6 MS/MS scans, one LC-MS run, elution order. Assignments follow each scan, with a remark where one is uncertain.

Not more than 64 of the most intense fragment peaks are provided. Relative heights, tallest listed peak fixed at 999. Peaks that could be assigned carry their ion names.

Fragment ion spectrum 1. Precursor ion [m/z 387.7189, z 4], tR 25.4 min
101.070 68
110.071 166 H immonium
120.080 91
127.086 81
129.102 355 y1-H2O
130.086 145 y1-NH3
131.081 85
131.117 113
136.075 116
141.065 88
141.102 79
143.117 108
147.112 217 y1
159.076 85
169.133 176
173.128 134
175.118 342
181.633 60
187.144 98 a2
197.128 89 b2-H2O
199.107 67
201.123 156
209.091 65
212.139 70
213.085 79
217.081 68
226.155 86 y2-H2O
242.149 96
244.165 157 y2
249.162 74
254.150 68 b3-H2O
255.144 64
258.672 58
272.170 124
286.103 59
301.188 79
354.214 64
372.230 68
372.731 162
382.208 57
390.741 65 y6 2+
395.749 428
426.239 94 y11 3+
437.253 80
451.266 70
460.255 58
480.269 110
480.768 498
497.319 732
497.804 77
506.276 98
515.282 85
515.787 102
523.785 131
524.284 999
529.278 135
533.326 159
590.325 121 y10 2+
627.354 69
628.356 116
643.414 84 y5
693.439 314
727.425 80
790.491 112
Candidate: ITGPDANVHLK(+57.02)TPK, probability 30%; ITGPDANVH(+57.02)LKTPK, probability 5%

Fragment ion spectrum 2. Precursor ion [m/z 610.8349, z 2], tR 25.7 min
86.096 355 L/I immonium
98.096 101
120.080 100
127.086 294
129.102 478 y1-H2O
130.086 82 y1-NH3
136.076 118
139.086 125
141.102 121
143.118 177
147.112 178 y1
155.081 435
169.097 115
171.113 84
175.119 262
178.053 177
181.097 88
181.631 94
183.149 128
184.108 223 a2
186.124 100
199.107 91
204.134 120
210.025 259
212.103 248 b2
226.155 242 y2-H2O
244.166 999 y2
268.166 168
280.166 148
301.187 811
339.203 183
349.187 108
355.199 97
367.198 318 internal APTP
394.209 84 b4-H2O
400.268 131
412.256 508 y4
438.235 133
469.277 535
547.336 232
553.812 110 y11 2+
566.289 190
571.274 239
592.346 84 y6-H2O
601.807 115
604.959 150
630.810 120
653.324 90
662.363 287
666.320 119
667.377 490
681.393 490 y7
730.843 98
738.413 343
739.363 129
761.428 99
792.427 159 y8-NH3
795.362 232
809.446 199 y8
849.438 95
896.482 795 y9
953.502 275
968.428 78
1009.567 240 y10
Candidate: (+57.02)-GPLSQAPTPAPK, probability 70%

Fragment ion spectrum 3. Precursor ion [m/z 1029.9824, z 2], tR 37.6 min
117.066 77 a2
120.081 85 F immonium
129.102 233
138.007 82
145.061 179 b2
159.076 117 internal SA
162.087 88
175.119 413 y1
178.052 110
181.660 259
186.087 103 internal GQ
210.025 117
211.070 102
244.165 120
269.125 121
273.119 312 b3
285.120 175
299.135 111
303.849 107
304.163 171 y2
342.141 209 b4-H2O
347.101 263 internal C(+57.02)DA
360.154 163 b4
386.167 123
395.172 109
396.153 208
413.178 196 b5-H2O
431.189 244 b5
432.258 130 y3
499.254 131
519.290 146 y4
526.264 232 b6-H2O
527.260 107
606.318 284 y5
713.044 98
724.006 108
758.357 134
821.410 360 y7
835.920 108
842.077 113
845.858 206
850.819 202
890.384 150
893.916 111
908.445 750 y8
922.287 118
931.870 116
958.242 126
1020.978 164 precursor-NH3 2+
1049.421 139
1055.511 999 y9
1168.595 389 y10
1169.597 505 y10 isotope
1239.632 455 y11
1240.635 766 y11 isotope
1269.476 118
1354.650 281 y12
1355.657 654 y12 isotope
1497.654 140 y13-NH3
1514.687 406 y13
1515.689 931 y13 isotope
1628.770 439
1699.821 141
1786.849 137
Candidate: SGQSALC(+57.02)DALFSSQSSKER isolated at M+1, probability 99%
Molecular formula: C83H136N26O33S
Order not fixed by the main ion series: S1-G2, S13-Q14

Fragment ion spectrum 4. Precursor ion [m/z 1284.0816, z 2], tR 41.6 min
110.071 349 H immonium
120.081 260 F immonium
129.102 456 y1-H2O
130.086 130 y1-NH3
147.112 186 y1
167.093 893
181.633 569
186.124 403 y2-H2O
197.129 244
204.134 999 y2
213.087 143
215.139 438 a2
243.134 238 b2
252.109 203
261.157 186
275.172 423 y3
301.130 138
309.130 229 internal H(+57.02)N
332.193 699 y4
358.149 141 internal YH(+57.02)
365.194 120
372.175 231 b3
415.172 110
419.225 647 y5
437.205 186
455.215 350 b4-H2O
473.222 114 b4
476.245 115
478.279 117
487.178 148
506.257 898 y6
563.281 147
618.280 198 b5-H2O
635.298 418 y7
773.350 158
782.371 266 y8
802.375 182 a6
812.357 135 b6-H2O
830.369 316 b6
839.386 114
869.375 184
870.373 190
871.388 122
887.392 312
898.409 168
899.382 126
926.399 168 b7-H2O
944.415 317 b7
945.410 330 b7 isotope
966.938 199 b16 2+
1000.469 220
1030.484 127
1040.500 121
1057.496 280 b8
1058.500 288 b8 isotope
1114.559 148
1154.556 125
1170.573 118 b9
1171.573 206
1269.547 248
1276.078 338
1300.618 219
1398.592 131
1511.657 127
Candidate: EIETYH(+57.02)NLLEGGQEDFESSGAGK, probability 75%

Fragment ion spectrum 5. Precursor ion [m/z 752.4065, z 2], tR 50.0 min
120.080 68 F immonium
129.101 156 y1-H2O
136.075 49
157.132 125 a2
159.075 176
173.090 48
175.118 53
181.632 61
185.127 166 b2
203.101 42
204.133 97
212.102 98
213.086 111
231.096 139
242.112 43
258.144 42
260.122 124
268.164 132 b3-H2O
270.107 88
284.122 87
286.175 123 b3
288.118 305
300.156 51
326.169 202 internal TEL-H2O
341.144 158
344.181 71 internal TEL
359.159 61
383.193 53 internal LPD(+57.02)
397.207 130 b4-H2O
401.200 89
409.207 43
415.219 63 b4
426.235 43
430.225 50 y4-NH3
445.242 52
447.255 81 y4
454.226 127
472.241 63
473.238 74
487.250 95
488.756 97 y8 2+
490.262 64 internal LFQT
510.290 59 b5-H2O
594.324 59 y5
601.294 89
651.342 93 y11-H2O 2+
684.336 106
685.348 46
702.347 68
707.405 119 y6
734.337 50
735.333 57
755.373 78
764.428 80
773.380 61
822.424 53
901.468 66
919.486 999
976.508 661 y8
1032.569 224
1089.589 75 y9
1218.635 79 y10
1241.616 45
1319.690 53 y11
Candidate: LATELPD(+57.02)LFQTAK, probability 50%; LATE(+57.02)LPDLFQTAK, probability 20%

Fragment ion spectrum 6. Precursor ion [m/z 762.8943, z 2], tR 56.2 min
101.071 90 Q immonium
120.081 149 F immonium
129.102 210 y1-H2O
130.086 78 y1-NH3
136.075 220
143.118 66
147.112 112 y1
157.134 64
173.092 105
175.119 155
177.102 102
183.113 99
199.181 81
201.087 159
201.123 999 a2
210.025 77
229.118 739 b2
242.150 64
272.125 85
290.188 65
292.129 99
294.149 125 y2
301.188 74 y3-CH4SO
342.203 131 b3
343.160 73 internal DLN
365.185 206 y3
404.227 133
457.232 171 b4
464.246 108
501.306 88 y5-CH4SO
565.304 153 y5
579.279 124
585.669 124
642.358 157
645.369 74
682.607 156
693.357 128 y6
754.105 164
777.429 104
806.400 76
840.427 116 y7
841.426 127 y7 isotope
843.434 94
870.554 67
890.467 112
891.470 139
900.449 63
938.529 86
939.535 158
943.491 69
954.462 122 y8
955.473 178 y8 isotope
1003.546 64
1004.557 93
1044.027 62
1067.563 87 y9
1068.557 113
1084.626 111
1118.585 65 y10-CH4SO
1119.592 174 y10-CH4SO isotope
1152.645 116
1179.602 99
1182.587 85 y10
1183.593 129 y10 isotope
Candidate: DLLDLNFQSLAM(+15.99)K isolated at M+1, probability 99%
Molecular formula: C67H110N16O22S
Order not fixed by the main ion series: D1-L2, S9-L10

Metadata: Taxonomy: Mus musculus. Sample conditions: material: keratinocytes; genotype: Cre-inducible TurboID-MAP3K1 transgenic. Enzyme used for proteolysis: trypsin. Setup: Orbitrap Eclipse, HCD.